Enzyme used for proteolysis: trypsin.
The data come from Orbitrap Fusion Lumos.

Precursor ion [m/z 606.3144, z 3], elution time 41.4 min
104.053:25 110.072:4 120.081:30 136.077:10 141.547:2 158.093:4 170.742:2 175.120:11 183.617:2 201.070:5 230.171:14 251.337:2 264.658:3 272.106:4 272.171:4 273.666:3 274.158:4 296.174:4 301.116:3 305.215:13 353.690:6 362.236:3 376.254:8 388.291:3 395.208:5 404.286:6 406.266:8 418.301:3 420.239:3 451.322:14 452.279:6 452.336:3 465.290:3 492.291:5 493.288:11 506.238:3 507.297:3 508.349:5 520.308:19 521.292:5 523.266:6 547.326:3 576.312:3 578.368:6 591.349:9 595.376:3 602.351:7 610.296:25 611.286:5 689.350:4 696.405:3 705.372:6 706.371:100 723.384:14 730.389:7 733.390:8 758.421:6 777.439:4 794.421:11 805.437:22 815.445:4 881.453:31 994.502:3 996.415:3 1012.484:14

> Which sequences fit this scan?
(tmtpro)-TNADVMSALSQGYR
Estimated confidence: confident

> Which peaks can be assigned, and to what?
b4+ = 706.371, y8+ = 881.453, y5+ = 610.296, imm. M = 104.053, b5+ = 805.437, b2+ = 520.308, y6+ = 723.384, y9+ = 1012.484, whole tag = 305.215, y7+ = 794.421, y1+ = 175.120, imm. Y = 136.077, b3+ = 591.349, b1+ = 406.266, y6-H2O+ = 705.372, y4+ = 523.266, y3+ = 395.208, y1-NH3+ = 158.093, b4-NH3+ = 689.350, y4-NH3+ = 506.238, internal NAD = 301.116